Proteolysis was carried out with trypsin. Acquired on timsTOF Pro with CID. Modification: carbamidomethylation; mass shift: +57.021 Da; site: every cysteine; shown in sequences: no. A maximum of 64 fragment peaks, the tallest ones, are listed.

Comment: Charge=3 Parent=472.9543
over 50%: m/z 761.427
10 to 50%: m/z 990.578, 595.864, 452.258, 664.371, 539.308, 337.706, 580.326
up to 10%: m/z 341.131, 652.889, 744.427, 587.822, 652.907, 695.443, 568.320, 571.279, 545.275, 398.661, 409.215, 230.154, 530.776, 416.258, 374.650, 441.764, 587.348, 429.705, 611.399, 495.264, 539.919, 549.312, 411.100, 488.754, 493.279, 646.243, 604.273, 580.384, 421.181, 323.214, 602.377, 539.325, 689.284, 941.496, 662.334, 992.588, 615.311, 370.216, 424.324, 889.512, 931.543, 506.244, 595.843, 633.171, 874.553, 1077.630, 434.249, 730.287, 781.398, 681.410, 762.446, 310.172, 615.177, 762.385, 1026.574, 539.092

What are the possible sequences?
IIISTKPPKEYK 0.99

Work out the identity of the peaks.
{"310.172": "y2", "539.308": "y9^2+", "549.312": "y4-H2O", "595.843": "y10^2+", "664.371": "y5", "761.427": "y6", "889.512": "y7", "990.578": "y8"}